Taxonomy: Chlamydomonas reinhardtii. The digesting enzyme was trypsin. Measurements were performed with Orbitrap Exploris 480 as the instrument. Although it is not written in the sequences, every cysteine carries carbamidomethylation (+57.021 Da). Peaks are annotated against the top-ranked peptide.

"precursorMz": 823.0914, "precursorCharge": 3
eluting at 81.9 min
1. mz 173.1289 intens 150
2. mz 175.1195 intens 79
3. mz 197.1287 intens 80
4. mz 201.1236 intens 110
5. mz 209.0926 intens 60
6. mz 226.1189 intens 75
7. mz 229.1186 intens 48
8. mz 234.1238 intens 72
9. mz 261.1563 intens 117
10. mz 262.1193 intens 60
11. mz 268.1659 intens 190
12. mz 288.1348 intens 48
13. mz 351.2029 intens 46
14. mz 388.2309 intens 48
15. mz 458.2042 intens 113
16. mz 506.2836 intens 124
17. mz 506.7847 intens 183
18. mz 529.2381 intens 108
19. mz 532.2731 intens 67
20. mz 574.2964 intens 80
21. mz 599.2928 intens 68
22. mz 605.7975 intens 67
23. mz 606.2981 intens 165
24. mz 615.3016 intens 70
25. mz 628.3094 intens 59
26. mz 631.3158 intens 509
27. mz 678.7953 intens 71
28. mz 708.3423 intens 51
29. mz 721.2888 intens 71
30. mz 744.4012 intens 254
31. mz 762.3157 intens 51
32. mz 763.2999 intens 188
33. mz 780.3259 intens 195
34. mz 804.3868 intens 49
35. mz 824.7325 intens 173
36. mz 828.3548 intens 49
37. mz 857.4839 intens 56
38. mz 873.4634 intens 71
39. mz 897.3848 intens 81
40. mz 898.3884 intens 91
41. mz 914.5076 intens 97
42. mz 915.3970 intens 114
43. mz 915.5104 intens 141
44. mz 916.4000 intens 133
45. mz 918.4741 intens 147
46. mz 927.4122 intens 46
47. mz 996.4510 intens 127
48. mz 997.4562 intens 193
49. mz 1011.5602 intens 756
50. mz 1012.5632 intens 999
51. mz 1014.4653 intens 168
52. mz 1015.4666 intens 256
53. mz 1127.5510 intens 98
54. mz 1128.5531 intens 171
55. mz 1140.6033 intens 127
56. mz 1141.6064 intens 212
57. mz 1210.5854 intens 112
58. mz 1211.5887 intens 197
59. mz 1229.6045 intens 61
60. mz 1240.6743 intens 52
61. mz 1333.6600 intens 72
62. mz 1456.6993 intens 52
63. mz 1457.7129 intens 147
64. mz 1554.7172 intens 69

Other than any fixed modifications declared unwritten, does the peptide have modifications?
No, none.

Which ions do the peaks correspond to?
y1 +R: 175.1195
y3 +VN: 388.2309
y5 +GE: 574.2964
y6 +G: 631.3158
y7 +I: 744.4012
y8 +L: 857.4839
y9 +G: 914.5076
y10 +P: 1011.5602
y10++: 506.2836
y11 +E: 1140.6033
b2 +NF: 262.1193
b5 +TVH: 599.2928
b9: 915.3970
b9++: 458.2042
b10 +V: 1014.4653
b11 +I: 1127.5510
b14 +TVE: 1456.6993
b9-H2O: 897.3848
b10-H2O: 996.4510
b12-H2O: 1210.5854
b12-H2O++: 605.7975
a2: 234.1238
internal TV-CO: 173.1289
internal TV: 201.1236
internal VE: 229.1186
internal PGL: 268.1659
b9-H2O 13C: 898.3884
b9 13C: 916.4000

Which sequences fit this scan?
NFTVHGDGSVITVEPGLIGGEVNR
Confidence: 99%

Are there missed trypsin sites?
Zero missed sites.

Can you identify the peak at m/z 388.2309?
mz=388.2309; ion=y3; description=the last 3 residues (VNR), charge 1+

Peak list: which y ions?
y1, y3, y5, y6, y7, y8, y9, y10 and y11.